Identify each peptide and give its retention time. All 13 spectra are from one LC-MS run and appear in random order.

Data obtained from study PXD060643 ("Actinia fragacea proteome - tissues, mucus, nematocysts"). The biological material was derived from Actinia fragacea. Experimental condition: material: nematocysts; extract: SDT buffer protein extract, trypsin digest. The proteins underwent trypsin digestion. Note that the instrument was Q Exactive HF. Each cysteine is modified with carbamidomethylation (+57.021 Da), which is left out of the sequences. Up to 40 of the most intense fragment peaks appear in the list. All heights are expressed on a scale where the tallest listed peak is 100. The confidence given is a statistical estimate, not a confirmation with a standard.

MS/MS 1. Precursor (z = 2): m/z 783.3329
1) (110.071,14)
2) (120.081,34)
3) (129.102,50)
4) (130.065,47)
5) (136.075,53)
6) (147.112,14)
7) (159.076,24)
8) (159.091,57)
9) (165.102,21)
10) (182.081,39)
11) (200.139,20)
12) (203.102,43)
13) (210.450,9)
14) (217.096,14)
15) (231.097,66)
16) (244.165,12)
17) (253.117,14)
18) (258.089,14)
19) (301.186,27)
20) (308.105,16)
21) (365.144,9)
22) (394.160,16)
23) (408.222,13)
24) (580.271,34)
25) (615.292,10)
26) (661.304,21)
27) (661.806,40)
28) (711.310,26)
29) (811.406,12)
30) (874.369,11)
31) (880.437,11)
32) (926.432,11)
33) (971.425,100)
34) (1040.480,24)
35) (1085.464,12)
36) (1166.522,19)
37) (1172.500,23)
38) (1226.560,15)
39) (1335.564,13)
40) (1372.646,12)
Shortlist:
  TEYSNPYMGDNFK: 99%
Peak identities:
120.081: imm(F)
129.102: y1-H2O
136.075: imm(Y)
147.112: y1
203.102: a2
231.097: b2
365.144: internal-YSN
394.160: b3
408.222: y3
580.271: y5
711.310: y6
874.369: y7
971.425: y8
1085.464: y9
1172.500: y10
1335.564: y11
Recorded at 43.6 min

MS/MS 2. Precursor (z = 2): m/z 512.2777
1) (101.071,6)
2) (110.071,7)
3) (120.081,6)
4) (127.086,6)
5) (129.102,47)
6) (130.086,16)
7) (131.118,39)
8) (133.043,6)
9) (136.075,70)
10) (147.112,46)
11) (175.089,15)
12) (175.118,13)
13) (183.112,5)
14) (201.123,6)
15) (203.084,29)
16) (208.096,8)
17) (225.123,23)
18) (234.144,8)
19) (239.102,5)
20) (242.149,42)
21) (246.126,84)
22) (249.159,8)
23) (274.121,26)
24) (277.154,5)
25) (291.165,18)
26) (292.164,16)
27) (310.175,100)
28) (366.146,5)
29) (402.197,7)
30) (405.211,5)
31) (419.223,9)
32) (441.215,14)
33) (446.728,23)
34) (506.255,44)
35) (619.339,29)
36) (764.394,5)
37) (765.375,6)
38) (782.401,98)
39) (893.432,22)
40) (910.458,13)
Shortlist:
  IQYLSQGSK: 99%
Peak identities:
101.071: imm(Q)
129.102: y1-H2O
130.086: y1-NH3
136.075: imm(Y)
147.112: y1
183.112: internal-LS-H2O
201.123: internal-LS
225.123: b2-NH3
234.144: y2
242.149: b2
249.159: internal-YL-CO
277.154: internal-YL
291.165: y3
310.175: y6 2+
402.197: y4-NH3
405.211: b3
419.223: y4
446.728: y8-H2O 2+
506.255: y5
619.339: y6
764.394: y7-H2O
765.375: y7-NH3
782.401: y7
893.432: y8-NH3
910.458: y8
Recorded at 22.4 min

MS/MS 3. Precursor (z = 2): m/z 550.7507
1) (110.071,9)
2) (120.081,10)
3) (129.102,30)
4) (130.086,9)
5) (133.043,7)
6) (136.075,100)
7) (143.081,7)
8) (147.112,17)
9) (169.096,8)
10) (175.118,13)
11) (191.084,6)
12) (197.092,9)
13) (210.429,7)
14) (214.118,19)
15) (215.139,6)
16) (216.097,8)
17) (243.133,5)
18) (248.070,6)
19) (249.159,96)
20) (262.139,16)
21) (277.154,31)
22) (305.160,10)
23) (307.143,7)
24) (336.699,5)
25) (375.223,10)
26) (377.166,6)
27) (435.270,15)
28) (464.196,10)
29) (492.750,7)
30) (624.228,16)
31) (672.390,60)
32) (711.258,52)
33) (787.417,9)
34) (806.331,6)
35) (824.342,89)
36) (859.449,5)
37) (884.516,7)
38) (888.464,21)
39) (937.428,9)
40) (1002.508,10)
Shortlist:
  YIISCSDDK: 99%
Peak identities:
129.102: y1-H2O
130.086: y1-NH3
133.043: imm(C(cam))
136.075: imm(Y)
147.112: y1
248.070: internal-SC
249.159: a2
262.139: y2
277.154: b2
377.166: y3
464.196: y4
624.228: y5
711.258: y6
806.331: y7-H2O
824.342: y7
937.428: y8
Recorded at 24.7 min

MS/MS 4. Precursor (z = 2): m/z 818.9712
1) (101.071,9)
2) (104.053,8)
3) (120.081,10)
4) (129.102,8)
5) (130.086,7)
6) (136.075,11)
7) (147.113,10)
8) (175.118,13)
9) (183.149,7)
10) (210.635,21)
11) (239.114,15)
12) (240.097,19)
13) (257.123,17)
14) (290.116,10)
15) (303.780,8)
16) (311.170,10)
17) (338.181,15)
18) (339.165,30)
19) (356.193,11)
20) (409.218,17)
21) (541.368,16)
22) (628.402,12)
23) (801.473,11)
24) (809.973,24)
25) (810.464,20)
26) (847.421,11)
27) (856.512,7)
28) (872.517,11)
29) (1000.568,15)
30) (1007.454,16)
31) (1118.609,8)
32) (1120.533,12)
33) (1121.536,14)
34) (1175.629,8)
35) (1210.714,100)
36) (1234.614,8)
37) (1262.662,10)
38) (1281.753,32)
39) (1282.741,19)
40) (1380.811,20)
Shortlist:
  QQVAPLQATEVAIIR: 99%
Peak identities:
101.071: a1
175.118: y1
239.114: b2-H2O
240.097: b2-NH3
257.123: b2
338.181: b3-H2O
339.165: b3-NH3
356.193: b3
409.218: b4-H2O
801.473: y7
809.973: precursor-H2O 2+
810.464: precursor-NH3 2+
872.517: y8
1000.568: y9
1210.714: y11
1281.753: y12
1380.811: y13
Recorded at 59.5 min

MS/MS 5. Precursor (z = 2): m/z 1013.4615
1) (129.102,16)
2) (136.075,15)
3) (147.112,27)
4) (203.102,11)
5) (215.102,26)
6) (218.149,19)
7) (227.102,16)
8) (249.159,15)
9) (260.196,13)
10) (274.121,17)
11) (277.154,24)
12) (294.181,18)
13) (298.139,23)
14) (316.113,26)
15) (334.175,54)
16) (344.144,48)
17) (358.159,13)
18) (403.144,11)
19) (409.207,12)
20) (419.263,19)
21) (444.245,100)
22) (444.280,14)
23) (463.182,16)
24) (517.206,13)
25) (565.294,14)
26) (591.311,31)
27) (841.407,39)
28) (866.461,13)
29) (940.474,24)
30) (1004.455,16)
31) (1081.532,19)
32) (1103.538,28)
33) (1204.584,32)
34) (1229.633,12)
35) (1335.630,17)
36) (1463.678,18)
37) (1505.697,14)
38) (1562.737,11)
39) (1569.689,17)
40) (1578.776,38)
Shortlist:
  VDELSM[Oxidation]MTYVSYFPEAK: 95%
Peak identities:
129.102: y1-H2O
136.075: imm(Y)
147.112: y1
215.102: b2
218.149: y2
227.102: internal-PE
298.139: internal-PEA
344.144: b3
358.159: internal-DEL
444.245: y4
591.311: y5
841.407: y7
940.474: y8
1004.455: precursor-H2O 2+
1103.538: y9
1204.584: y10
1335.630: y11
1505.697: y13-CH4SO
1569.689: y13
Recorded at 74.8 min

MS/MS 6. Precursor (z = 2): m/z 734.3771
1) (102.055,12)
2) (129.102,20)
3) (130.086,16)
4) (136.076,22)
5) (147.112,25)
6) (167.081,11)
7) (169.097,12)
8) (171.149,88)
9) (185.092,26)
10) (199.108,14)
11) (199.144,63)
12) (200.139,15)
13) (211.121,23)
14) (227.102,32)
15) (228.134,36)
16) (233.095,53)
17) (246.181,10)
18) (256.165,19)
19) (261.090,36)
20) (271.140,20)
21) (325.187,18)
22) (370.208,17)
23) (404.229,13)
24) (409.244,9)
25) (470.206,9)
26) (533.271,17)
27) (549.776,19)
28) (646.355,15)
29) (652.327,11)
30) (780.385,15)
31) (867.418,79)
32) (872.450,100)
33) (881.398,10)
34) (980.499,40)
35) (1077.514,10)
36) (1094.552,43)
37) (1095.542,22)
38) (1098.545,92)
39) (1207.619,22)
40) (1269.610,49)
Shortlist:
  VVGNPEPEIEWAK: 99%
Peak identities:
102.055: imm(E)
129.102: y1-H2O
130.086: y1-NH3
147.112: y1
171.149: a2
199.108: internal-PE-CO
199.144: b2
200.139: y2-H2O
227.102: internal-PE
256.165: b3
271.140: internal-VGN
370.208: b4
404.229: y3
533.271: y4
549.776: y9 2+
646.355: y5
872.450: y7
1098.545: y9
1269.610: y11
Recorded at 48.9 min

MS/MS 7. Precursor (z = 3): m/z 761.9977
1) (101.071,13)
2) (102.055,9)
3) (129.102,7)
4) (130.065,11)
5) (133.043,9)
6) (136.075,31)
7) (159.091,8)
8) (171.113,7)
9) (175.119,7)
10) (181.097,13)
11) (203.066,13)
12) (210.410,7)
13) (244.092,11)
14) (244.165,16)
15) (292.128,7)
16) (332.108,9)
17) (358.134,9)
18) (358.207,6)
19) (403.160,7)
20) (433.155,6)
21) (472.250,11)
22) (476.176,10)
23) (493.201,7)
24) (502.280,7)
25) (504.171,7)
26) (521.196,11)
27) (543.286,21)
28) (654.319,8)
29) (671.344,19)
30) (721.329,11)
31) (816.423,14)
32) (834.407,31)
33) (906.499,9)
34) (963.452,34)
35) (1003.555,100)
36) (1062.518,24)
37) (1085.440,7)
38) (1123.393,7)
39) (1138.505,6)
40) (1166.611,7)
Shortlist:
  SDETQTDWCVVEYQANNPK: 99%
Peak identities:
101.071: imm(Q)
102.055: imm(E)
129.102: y1-H2O
133.043: imm(C(cam))
136.075: imm(Y)
159.091: imm(W)
203.066: b2
244.165: y2
292.128: internal-YQ
332.108: b3
358.207: y3
403.160: internal-TDW
433.155: b4
472.250: y4
543.286: y5
654.319: y6-NH3
671.344: y6
834.407: y7
963.452: y8
1062.518: y9
1123.393: b9
Recorded at 51.6 min

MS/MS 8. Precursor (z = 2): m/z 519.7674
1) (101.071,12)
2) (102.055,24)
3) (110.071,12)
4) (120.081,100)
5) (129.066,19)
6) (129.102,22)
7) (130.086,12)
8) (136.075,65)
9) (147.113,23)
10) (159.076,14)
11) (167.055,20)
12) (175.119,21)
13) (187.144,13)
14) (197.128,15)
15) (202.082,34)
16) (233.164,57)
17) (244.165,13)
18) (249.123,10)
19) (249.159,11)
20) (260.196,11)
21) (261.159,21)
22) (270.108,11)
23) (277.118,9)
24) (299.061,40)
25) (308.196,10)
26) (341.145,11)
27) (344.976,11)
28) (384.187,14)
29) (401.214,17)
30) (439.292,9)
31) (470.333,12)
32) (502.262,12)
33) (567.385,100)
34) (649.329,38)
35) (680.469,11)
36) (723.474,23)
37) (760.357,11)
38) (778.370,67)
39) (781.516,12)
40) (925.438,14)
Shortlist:
  LFEFTPER: 99%
Peak identities:
102.055: imm(E)
120.081: imm(F)
175.119: y1
233.164: a2
261.159: b2
384.187: y3-NH3
401.214: y3
502.262: y4
649.329: y5
760.357: y6-H2O
778.370: y6
925.438: y7
Probable co-eluting peptide: AGETLPPLLK, 2+, precursor 519.81. Ions: b2 129.066, y1 147.113, y2 260.196, y4 470.333, y5 567.385, y6 680.469, y7 781.516
Recorded at 49.7 min

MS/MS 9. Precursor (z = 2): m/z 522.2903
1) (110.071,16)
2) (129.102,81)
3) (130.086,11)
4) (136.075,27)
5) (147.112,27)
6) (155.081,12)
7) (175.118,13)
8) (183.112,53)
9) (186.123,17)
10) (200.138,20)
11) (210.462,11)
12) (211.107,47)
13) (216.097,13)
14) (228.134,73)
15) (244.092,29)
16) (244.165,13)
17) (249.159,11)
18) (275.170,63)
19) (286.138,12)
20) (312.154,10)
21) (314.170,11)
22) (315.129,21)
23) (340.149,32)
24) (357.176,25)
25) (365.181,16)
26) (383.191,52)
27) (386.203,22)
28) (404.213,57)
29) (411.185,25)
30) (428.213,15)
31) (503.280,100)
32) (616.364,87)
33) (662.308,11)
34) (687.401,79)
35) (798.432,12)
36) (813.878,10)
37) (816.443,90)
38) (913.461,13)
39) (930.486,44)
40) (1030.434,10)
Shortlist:
  LNEAIVEGAK: 99%
Peak identities:
129.102: y1-H2O
130.086: y1-NH3
147.112: y1
200.138: a2
211.107: b2-NH3
216.097: internal-NE-CO
228.134: b2
244.092: internal-NE
275.170: y3
286.138: internal-VEG
314.170: internal-EAI
315.129: internal-NEA
340.149: b3-NH3
357.176: b3
386.203: y4-H2O
404.213: y4
411.185: b4-NH3
428.213: b4
503.280: y5
616.364: y6
687.401: y7
798.432: y8-H2O
816.443: y8
913.461: y9-NH3
930.486: y9
Recorded at 27.3 min

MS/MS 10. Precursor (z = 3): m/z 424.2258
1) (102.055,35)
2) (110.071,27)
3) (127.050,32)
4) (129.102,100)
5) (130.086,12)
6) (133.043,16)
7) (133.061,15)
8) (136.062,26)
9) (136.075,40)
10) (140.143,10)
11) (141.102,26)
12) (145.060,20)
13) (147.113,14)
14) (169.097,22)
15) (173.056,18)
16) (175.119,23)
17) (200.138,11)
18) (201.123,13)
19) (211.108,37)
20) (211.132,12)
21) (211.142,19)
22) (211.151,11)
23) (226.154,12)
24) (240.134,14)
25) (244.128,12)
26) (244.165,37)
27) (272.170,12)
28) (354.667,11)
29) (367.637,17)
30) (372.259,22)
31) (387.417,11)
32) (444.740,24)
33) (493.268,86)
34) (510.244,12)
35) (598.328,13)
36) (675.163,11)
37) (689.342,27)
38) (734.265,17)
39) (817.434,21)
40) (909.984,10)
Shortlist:
  GDLPAKDSDKPK: 99%
Peak identities:
129.102: y1-H2O
130.086: y1-NH3
145.060: a2
147.113: y1
173.056: b2
226.154: y2-H2O
244.165: y2
372.259: y3
444.740: y8 2+
493.268: y9 2+
689.342: y6
817.434: y7
Recorded at 8.6 min

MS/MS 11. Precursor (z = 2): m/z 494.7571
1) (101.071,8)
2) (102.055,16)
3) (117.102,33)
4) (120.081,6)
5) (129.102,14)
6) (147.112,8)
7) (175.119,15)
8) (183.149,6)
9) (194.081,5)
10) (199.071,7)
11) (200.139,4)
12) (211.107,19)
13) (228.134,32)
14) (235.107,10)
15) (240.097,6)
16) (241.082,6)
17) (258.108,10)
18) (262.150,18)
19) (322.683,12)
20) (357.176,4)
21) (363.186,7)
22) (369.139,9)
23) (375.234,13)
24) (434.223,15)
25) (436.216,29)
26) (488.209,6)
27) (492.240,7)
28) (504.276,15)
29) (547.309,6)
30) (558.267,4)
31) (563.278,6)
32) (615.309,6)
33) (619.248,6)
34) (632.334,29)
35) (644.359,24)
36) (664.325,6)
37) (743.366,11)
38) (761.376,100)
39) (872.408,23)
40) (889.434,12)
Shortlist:
  VQEQEISR: 99%
Peak identities:
101.071: imm(Q)
102.055: imm(E)
175.119: y1
200.139: a2
211.107: b2-NH3
228.134: b2
240.097: internal-QE-H2O
258.108: internal-QE
262.150: y2
357.176: b3
375.234: y3
436.216: y7-H2O 2+
504.276: y4
615.309: y5-NH3
632.334: y5
743.366: y6-H2O
761.376: y6
872.408: y7-NH3
889.434: y7
Recorded at 13.1 min

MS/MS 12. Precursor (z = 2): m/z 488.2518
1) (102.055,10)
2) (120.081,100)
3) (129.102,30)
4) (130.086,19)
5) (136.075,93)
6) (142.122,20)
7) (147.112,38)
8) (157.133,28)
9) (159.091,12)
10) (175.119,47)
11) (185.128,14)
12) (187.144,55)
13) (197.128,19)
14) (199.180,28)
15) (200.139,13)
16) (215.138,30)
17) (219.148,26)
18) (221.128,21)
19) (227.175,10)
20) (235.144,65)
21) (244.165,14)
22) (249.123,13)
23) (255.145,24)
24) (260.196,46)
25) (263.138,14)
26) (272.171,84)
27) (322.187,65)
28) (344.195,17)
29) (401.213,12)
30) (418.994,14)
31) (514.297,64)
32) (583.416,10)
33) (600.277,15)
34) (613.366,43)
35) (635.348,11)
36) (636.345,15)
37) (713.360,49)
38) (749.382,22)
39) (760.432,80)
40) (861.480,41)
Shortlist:
  YVIYDFR: 98%
Peak identities:
120.081: imm(F)
136.075: imm(Y)
175.119: y1
235.144: a2
263.138: b2
322.187: y2
600.277: y4
713.360: y5
Recorded at 52.9 min

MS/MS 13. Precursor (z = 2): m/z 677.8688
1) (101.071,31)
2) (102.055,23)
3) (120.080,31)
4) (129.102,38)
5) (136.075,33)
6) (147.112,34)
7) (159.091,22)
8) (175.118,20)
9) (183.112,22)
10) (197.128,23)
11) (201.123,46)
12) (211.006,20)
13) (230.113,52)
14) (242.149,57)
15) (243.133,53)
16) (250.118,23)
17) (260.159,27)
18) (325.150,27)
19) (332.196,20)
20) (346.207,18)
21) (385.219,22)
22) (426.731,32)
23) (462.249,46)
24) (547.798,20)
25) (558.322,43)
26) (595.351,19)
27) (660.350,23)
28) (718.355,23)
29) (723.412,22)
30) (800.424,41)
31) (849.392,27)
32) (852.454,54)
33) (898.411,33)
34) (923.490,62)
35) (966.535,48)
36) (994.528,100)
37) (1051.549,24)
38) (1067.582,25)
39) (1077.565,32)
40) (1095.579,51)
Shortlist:
  LDRPIQEAATQI: 99%
Peak identities:
101.071: imm(Q)
102.055: imm(E)
201.123: a2
230.113: internal-TQ
242.149: y2-H2O
243.133: y2-NH3
260.159: y2
385.219: b3
426.731: b7 2+
462.249: b8 2+
595.351: b5
723.412: b6
852.454: b7
923.490: b8
966.535: a9
994.528: b9
1067.582: a10
1077.565: b10-H2O
1095.579: b10
Recorded at 43.3 min